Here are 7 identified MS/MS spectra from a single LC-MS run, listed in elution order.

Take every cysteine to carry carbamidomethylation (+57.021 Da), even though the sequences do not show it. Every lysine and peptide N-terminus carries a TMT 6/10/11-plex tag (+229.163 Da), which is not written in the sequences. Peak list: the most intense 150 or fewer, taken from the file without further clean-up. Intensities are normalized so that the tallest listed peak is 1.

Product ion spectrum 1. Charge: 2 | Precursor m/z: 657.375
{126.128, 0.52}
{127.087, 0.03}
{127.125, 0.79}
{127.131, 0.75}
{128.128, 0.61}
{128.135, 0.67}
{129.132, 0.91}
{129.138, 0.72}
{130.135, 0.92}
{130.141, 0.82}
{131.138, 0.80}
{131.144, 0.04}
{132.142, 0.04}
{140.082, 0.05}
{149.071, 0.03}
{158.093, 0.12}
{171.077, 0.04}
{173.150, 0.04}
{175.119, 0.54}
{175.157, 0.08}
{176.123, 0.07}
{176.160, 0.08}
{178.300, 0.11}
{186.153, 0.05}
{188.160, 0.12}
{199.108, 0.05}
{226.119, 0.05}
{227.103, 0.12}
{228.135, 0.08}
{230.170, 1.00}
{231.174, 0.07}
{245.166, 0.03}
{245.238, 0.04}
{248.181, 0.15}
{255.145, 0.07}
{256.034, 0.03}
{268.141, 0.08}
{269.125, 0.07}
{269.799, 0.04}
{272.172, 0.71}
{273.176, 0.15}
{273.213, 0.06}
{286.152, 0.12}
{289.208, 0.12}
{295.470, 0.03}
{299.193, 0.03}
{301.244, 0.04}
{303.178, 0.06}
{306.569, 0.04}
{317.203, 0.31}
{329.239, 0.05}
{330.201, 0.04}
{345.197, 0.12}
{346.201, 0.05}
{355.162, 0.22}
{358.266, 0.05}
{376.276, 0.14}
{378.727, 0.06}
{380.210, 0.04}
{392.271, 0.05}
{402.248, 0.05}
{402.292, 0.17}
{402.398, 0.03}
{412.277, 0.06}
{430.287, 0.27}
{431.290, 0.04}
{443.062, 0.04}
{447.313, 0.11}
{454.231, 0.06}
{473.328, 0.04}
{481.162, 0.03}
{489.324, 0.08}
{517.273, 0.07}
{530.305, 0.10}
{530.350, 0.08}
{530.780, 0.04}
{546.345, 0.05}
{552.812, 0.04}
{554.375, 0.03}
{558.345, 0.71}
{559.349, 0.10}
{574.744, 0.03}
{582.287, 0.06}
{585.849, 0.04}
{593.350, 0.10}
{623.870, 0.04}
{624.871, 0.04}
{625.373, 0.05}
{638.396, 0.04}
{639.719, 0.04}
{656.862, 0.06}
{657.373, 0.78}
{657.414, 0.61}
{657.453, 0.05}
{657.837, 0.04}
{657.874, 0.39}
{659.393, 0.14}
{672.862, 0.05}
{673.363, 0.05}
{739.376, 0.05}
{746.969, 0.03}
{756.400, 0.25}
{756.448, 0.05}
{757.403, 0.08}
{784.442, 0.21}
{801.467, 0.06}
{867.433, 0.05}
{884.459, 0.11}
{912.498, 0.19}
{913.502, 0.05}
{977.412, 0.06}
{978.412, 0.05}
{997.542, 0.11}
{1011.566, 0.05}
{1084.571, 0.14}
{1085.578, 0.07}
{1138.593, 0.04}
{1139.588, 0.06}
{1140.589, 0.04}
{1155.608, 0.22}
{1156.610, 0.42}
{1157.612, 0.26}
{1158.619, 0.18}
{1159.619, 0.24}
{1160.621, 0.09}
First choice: SIQPEQVQR (almost certain, 99%)
Peaks accounted for: 126.128 is reporter | 127.125 is reporter | 127.131 is reporter | 128.128 is reporter | 128.135 is reporter | 129.132 is reporter | 129.138 is reporter | 130.135 is reporter | 130.141 is reporter | 131.138 is reporter | 131.144 is reporter | 132.142 is reporter M+1 | 158.093 is y1-NH3 | 175.119 is y1 | 176.123 is y1 M+1 | 230.170 is intact tag | 231.174 is intact tag M+1 | 286.152 is y2-NH3 | 289.208 is a1 | 303.178 is y2 | 317.203 is b1 | 355.162 is internal QPE | 402.248 is y3 | 402.292 is a2 | 412.277 is b2-H2O | 430.287 is b2 | 431.290 is b2 M+1 | 454.231 is internal PEQV | 530.305 is y4 | 530.350 is a3 | 558.345 is b3 | 559.349 is b3 M+1 | 582.287 is internal PEQVQ | 657.373 is parent^2+ | 739.376 is y6-NH3 | 756.400 is y6 | 756.448 is a5 | 757.403 is y6 M+1 | 784.442 is b5 | 867.433 is y7-NH3 | 884.459 is y7 | 912.498 is b6 | 913.502 is b6 M+1 | 997.542 is y8 | 1011.566 is b7

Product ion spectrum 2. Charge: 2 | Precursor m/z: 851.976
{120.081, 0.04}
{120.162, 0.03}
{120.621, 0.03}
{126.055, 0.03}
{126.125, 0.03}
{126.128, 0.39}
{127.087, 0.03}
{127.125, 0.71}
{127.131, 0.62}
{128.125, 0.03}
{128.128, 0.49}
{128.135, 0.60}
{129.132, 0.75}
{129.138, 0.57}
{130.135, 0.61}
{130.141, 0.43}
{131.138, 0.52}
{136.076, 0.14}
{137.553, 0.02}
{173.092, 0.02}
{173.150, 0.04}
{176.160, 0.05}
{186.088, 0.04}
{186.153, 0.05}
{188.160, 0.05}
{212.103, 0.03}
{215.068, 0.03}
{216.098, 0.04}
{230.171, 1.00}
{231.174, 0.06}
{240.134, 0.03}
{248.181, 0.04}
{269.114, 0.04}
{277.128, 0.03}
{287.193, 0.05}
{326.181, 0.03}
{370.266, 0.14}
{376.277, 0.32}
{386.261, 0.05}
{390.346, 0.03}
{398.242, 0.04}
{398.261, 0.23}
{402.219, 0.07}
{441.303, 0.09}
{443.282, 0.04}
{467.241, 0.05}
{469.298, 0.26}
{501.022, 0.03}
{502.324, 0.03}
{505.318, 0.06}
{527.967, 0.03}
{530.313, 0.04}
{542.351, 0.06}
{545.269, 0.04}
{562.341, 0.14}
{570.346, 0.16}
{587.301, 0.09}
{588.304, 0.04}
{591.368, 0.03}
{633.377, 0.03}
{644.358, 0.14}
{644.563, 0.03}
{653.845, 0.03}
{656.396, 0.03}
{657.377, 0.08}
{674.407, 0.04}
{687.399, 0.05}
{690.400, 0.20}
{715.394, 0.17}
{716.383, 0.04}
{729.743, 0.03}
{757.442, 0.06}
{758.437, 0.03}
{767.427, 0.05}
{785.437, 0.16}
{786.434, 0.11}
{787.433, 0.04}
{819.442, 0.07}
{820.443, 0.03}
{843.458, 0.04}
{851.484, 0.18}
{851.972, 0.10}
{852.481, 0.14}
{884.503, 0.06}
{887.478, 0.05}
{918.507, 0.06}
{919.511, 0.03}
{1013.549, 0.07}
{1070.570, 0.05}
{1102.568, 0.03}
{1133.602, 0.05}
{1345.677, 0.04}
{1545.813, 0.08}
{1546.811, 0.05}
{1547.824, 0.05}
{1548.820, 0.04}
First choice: QSRHQFGQEK (highly likely, 90%)
Peaks accounted for: 120.081 is imm(F) | 126.125 is reporter | 126.128 is reporter | 127.125 is reporter | 127.131 is reporter | 128.125 is reporter | 128.128 is reporter | 128.135 is reporter | 129.132 is reporter | 129.138 is reporter | 130.135 is reporter | 130.141 is reporter | 131.138 is reporter | 230.171 is intact tag | 231.174 is intact tag M+1 | 376.277 is y1 | 505.318 is y2 | 633.377 is y3 | 690.400 is y4 | 843.458 is parent-NH3^2+ | 851.972 is parent^2+ | 852.481 is parent^2+ M+1 | 1013.549 is b6 | 1070.570 is b7
Probably mixed in: PAATSQVEGAGEK/2 at m/z 851.97, with 398.261 is b2 | 469.298 is b3 | 562.341 is y3 | 570.346 is b4 | 657.377 is b5 | 785.437 is b6 | 819.442 is y6 | 884.503 is b7 | 918.507 is y7 | 1133.602 is y9

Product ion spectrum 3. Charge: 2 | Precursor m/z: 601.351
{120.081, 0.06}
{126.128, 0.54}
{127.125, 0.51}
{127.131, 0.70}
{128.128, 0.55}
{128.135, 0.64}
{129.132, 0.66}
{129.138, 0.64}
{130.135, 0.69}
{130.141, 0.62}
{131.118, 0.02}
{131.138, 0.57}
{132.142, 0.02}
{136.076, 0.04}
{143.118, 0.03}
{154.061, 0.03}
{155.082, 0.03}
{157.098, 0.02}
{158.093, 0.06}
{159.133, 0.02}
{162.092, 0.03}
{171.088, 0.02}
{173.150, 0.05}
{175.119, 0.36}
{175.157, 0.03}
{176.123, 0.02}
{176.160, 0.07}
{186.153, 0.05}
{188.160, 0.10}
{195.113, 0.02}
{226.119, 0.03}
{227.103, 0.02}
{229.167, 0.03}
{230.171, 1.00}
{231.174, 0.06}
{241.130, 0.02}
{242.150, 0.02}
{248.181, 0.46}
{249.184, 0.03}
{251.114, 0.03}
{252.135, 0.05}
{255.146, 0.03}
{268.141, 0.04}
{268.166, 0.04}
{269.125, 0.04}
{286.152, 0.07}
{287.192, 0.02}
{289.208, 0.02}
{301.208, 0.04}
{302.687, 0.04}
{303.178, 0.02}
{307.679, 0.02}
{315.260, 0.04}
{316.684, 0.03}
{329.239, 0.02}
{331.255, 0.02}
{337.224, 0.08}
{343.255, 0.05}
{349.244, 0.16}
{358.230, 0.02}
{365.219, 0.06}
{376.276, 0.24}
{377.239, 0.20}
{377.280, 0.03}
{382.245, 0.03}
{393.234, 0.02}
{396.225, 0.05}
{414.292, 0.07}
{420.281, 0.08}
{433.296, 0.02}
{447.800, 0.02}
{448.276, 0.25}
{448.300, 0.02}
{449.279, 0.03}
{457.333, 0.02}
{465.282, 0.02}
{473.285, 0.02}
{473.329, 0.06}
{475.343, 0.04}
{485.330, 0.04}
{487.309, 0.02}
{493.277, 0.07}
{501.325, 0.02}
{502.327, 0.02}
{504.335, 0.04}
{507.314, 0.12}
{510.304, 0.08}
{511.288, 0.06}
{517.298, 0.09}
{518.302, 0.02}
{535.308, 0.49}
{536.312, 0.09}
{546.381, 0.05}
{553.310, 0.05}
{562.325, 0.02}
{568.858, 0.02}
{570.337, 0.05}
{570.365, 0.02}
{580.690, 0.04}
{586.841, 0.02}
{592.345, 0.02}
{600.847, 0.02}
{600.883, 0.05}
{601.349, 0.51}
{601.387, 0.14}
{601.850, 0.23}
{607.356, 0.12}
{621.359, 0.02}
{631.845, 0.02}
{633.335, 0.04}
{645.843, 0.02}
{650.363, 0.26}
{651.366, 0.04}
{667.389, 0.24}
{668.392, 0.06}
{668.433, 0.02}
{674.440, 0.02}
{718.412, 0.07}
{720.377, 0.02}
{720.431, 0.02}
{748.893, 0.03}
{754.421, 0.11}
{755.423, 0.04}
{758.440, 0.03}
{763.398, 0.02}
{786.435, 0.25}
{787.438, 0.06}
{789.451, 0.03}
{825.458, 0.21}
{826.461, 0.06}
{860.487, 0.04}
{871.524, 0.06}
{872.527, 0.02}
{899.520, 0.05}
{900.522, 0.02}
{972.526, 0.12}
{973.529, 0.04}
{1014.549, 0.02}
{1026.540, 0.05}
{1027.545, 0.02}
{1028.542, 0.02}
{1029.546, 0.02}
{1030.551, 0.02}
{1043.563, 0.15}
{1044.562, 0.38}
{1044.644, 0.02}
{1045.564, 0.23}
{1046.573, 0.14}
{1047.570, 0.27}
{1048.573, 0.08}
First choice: FASPPGLQR (almost certain, 99%)
Peaks accounted for: 120.081 is imm(F) | 126.128 is reporter | 127.125 is reporter | 127.131 is reporter | 128.128 is reporter | 128.135 is reporter | 129.132 is reporter | 129.138 is reporter | 130.135 is reporter | 130.141 is reporter | 131.138 is reporter | 132.142 is reporter M+1 | 158.093 is y1-NH3 | 175.119 is y1 | 176.123 is y1 M+1 | 230.171 is intact tag | 231.174 is intact tag M+1 | 252.135 is internal PPG | 268.166 is internal PGL | 286.152 is y2-NH3 | 303.178 is y2 | 349.244 is a1 | 365.219 is internal PPGL | 377.239 is b1 | 396.225 is internal PGLQ | 420.281 is a2 | 448.276 is b2 | 449.279 is b2 M+1 | 473.285 is y4 | 493.277 is internal PPGLQ | 507.314 is a3 | 517.298 is b3-H2O | 518.302 is b3-H2O M+1 | 535.308 is b3 | 536.312 is b3 M+1 | 553.310 is y5-NH3 | 570.337 is y5 | 592.345 is parent-H2O^2+ | 601.349 is parent^2+ | 601.850 is parent^2+ M+1 | 650.363 is y6-NH3 | 651.366 is y6-NH3 M+1 | 667.389 is y6 | 668.392 is y6 M+1 | 754.421 is y7 | 755.423 is y7 M+1 | 758.440 is a6 | 786.435 is b6 | 787.438 is b6 M+1 | 825.458 is y8 | 826.461 is y8 M+1 | 871.524 is a7 | 872.527 is a7 M+1 | 899.520 is b7 | 900.522 is b7 M+1

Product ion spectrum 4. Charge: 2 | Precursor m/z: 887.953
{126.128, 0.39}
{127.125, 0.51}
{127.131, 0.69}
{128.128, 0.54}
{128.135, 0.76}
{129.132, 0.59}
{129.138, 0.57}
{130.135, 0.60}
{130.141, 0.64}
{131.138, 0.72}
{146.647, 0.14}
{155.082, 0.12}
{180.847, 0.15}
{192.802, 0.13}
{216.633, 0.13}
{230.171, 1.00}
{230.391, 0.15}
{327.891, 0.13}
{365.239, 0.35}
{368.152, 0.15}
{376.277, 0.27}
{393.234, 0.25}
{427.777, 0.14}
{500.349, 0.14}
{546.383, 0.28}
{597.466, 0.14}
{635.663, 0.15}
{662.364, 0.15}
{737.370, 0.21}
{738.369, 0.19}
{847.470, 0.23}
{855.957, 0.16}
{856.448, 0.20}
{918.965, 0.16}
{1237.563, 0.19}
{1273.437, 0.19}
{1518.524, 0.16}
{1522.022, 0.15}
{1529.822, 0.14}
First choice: YTQDTM(ox)EDAVK (highly likely, 90%)
Peaks accounted for: 126.128 is reporter | 127.125 is reporter | 127.131 is reporter | 128.128 is reporter | 128.135 is reporter | 129.132 is reporter | 129.138 is reporter | 130.135 is reporter | 130.141 is reporter | 131.138 is reporter | 230.171 is intact tag | 365.239 is a1 | 376.277 is y1 | 393.234 is b1 | 546.383 is y3 | 737.370 is b4 | 738.369 is b4 M+1 | 855.957 is parent-CH4SO^2+

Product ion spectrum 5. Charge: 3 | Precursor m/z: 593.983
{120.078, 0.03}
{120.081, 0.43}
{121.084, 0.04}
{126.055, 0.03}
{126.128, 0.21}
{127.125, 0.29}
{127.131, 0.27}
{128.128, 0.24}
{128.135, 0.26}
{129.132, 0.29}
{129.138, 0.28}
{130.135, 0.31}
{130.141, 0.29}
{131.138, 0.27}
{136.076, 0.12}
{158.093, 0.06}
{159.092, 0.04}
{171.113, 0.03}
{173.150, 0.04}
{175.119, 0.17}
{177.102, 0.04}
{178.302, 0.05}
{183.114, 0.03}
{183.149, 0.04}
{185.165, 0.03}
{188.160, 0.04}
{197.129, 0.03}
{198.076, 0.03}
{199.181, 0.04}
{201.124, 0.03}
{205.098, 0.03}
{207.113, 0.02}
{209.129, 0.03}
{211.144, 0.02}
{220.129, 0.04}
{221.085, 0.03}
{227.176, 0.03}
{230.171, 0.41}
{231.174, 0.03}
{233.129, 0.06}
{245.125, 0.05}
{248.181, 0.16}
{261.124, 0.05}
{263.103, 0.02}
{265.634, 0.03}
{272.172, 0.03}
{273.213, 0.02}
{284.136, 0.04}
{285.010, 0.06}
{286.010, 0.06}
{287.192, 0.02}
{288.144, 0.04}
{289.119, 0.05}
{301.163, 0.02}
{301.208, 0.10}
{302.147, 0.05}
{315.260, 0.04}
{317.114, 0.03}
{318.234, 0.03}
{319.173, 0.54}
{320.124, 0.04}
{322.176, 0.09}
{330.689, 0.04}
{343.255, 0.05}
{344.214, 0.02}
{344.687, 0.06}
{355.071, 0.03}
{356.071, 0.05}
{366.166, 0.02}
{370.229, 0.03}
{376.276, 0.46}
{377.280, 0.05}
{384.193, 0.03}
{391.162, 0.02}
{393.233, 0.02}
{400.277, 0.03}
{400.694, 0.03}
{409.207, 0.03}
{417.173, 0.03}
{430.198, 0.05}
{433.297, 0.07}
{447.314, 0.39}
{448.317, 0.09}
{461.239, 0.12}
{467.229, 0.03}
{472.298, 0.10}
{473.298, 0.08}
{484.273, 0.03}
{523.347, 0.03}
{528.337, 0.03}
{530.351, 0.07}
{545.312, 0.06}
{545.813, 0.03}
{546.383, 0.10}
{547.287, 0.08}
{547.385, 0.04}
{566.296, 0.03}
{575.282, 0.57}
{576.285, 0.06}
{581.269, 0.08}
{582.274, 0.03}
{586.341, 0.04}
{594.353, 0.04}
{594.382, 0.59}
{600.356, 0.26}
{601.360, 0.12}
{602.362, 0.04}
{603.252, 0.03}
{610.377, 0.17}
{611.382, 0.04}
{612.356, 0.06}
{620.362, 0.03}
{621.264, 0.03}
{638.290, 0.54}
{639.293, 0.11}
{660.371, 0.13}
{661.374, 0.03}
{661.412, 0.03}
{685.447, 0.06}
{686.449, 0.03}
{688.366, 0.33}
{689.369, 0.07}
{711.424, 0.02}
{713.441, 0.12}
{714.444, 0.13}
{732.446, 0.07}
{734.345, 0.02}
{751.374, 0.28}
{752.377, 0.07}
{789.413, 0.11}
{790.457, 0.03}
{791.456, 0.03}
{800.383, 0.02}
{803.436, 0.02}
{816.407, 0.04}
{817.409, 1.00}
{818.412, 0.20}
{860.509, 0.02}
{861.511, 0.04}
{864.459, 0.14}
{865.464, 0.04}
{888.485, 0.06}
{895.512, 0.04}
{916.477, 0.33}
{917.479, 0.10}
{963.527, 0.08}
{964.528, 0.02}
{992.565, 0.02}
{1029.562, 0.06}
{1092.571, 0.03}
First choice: ACNLEVILGFDGSR (almost certain, 99%)
Peaks accounted for: 120.081 is imm(F) | 121.084 is imm(F) M+1 | 126.128 is reporter | 127.125 is reporter | 127.131 is reporter | 128.128 is reporter | 128.135 is reporter | 129.132 is reporter | 129.138 is reporter | 130.135 is reporter | 130.141 is reporter | 131.138 is reporter | 158.093 is y1-NH3 | 171.113 is internal LG | 175.119 is y1 | 177.102 is internal GF-CO | 199.181 is internal IL-CO | 205.098 is internal GF | 227.176 is internal IL | 230.171 is intact tag | 231.174 is intact tag M+1 | 245.125 is y2-NH3 | 263.103 is internal FD | 273.213 is a1 | 301.163 is y3-H2O | 301.208 is b1 | 302.147 is y3-NH3 | 319.173 is y3 | 320.124 is internal GFD | 417.173 is y4-NH3 | 461.239 is b2 | 547.287 is a3 | 575.282 is b3 | 576.285 is b3 M+1 | 581.269 is y5 | 582.274 is y5 M+1 | 621.264 is y6-NH3 | 638.290 is y6 | 639.293 is y6 M+1 | 660.371 is a4 | 661.374 is a4 M+1 | 688.366 is b4 | 689.369 is b4 M+1 | 734.345 is y7-NH3 | 751.374 is y7 | 752.377 is y7 M+1 | 789.413 is a5 | 800.383 is b5-NH3 | 817.409 is b5 | 818.412 is b5 M+1 | 864.459 is y8 | 865.464 is y8 M+1 | 888.485 is a6 | 916.477 is b6 | 917.479 is b6 M+1 | 963.527 is y9 | 964.528 is y9 M+1 | 1029.562 is b7 | 1092.571 is y10
Probably mixed in: LEQLFQDEVAK/3 at m/z 593.34, with 376.276 is y1 | 447.314 is y2 | 472.298 is b2 | 546.383 is y3 | 600.356 is b3 | 713.441 is b4 | 790.457 is y5 | 860.509 is b5

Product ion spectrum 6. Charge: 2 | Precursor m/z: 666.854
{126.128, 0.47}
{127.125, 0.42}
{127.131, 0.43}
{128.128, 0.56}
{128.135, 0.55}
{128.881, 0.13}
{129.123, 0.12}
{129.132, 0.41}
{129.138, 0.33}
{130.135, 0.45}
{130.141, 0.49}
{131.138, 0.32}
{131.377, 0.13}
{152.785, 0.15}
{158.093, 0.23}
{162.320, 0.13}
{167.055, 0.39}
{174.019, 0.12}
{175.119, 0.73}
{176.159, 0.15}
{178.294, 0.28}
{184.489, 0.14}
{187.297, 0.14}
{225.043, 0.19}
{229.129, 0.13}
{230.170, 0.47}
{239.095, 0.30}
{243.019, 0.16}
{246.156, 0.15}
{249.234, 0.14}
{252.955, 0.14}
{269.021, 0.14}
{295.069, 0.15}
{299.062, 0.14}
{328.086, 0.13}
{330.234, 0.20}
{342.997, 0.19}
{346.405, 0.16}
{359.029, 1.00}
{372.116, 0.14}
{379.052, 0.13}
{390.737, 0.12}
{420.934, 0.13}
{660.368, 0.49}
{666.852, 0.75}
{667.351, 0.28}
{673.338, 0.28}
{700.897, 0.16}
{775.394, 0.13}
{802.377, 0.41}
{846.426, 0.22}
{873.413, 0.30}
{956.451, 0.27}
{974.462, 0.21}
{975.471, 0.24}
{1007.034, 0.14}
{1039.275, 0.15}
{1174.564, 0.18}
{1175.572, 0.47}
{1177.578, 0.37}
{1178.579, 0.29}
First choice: QEADEATLAR (almost certain, 99%)
Peaks accounted for: 126.128 is reporter | 127.125 is reporter | 127.131 is reporter | 128.128 is reporter | 128.135 is reporter | 129.132 is reporter | 129.138 is reporter | 130.135 is reporter | 130.141 is reporter | 131.138 is reporter | 158.093 is y1-NH3 | 175.119 is y1 | 229.129 is y2-NH3 | 230.170 is intact tag | 246.156 is y2 | 330.234 is a1 | 660.368 is y6 | 666.852 is parent^2+ | 667.351 is parent^2+ M+1 | 673.338 is b4 | 775.394 is y7 | 802.377 is b5 | 846.426 is y8 | 873.413 is b6 | 956.451 is b7-H2O | 974.462 is b7 | 975.471 is y9

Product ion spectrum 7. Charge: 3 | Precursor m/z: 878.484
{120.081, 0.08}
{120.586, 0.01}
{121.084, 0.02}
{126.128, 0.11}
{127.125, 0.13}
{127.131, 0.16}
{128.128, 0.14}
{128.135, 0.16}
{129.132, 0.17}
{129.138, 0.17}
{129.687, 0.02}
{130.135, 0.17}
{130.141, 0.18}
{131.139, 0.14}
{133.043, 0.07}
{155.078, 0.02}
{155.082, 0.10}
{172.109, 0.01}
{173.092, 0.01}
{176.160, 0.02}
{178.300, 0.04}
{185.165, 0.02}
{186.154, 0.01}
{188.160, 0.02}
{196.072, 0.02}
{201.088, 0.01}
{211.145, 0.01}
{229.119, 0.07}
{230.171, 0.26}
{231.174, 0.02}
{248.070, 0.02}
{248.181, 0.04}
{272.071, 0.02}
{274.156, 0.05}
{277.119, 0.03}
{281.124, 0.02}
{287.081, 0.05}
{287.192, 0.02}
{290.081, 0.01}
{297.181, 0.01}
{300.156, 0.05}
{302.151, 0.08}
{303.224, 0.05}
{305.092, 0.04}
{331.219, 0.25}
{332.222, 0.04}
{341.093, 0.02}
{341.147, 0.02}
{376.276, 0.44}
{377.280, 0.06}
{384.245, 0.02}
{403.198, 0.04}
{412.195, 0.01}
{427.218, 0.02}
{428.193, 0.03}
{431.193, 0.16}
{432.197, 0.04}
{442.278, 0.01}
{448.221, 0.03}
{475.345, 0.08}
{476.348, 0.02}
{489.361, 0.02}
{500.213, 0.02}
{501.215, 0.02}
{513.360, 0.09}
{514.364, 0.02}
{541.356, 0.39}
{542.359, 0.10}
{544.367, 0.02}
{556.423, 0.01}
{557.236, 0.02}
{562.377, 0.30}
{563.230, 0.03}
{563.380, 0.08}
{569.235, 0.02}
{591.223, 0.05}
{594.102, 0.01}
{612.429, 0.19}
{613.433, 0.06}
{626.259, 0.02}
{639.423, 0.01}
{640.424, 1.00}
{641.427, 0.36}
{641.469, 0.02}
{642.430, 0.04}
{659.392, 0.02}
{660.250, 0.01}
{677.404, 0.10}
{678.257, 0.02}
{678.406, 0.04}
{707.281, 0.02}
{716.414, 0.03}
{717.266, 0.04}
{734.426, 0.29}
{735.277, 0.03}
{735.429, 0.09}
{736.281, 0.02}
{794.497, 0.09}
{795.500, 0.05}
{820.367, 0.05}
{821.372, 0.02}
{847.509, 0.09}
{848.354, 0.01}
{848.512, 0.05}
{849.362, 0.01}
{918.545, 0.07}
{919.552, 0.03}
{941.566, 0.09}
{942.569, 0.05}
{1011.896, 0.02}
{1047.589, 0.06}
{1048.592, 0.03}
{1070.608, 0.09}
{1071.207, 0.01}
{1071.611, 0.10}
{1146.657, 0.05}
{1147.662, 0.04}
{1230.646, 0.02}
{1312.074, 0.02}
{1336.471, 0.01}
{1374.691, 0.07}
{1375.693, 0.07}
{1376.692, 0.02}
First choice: TPLVPGFECSGIVEALGDSVK (almost certain, 99%)
Peaks accounted for: 120.081 is imm(F) | 121.084 is imm(F) M+1 | 126.128 is reporter | 127.125 is reporter | 127.131 is reporter | 128.128 is reporter | 128.135 is reporter | 129.132 is reporter | 129.138 is reporter | 130.135 is reporter | 130.141 is reporter | 131.139 is reporter | 133.043 is imm(C(cam)) | 155.082 is internal PG | 173.092 is internal EA-CO | 201.088 is internal EA | 211.145 is internal PL | 229.119 is internal VE | 230.171 is intact tag | 231.174 is intact tag M+1 | 248.070 is internal CS | 272.071 is internal EC-H2O | 277.119 is internal FE | 287.081 is internal CSG-H2O | 290.081 is internal EC | 300.156 is internal VEA | 302.151 is internal PGF | 303.224 is a1 | 305.092 is internal CSG | 331.219 is b1 | 332.222 is b1 M+1 | 376.276 is y1 | 377.280 is y1 M+1 | 431.193 is internal PGFE | 432.197 is internal PGFE M+1 | 475.345 is y2 | 476.348 is y2 M+1 | 513.360 is a3 | 514.364 is a3 M+1 | 541.356 is b3 | 542.359 is b3 M+1 | 544.367 is y3-H2O | 562.377 is y3 | 563.380 is y3 M+1 | 591.223 is internal PGFEC | 612.429 is a4 | 613.433 is a4 M+1 | 640.424 is b4 | 641.427 is b4 M+1 | 642.430 is b4 M+2 | 659.392 is y4-H2O | 677.404 is y4 | 678.257 is internal PGFECS | 678.406 is y4 M+1 | 716.414 is y5-H2O | 734.426 is y5 | 735.429 is y5 M+1 | 794.497 is b6 | 795.500 is b6 M+1 | 847.509 is y6 | 848.512 is y6 M+1 | 918.545 is y7 | 919.552 is y7 M+1 | 941.566 is b7 | 942.569 is b7 M+1 | 1047.589 is y8 | 1048.592 is y8 M+1 | 1070.608 is b8 | 1071.611 is b8 M+1 | 1146.657 is y9 | 1147.662 is y9 M+1 | 1230.646 is b9 | 1374.691 is b11 | 1375.693 is b11 M+1 | 1376.692 is b11 M+2

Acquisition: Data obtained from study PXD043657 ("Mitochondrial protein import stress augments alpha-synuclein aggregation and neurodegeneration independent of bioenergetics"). The specimen is from Mus musculus. Mouse model of Parkinson disease expressing A53T alpha-synuclein was compared with the same model carrying a mild mitochondrial protein import clogger (Ant1 mutant). Detergent-insoluble fractions of spinal cord were analysed by TMT proteomics to find co-aggregating mitochondrial proteins. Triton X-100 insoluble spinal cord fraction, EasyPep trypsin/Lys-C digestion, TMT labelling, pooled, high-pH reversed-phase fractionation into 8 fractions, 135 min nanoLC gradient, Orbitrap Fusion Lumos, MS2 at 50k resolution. The sample: material: spinal cord, Triton X-100 insoluble fraction; extract: 0.5% Triton X-100 insoluble fraction. Proteolytic enzyme: trypsin. Data were collected on Orbitrap Fusion Lumos.